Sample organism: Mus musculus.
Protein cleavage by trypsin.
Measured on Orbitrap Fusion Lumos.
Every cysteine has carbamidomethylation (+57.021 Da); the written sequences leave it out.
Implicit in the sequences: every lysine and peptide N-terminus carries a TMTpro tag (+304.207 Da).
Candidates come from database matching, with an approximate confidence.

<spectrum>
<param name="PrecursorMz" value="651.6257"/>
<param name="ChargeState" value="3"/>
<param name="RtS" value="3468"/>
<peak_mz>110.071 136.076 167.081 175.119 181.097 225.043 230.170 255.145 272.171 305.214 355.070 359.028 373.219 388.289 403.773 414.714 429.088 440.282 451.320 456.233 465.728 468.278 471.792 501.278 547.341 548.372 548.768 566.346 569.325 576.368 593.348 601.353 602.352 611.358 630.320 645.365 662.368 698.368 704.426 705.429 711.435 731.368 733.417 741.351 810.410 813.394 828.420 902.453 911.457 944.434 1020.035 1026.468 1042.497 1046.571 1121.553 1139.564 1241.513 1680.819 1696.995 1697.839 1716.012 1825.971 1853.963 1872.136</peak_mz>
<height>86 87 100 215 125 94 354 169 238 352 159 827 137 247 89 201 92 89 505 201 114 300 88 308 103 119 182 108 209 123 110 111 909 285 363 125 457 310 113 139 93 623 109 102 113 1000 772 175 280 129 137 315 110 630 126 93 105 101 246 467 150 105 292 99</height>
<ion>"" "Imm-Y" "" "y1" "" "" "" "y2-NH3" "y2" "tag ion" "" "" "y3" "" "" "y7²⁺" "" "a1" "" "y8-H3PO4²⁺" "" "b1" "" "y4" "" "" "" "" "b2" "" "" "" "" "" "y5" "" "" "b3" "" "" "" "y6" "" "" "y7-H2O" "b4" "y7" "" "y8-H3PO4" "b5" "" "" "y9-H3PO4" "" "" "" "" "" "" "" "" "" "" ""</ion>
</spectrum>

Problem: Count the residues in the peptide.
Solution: It has 13 residues.

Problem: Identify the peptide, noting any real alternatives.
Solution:
* YTEDMT[+79.9663]PTEQTPR: very high

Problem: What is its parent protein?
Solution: Prickle-like protein 2 (Prickle2, Q80Y24), residues 530 to 542.

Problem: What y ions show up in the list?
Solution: y1, y2, y3, y4, y5, y6 and y7.

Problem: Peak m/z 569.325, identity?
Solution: The peak at m/z 569.325 comes from b2, that is, the first 2 residues (YT), charge 1+.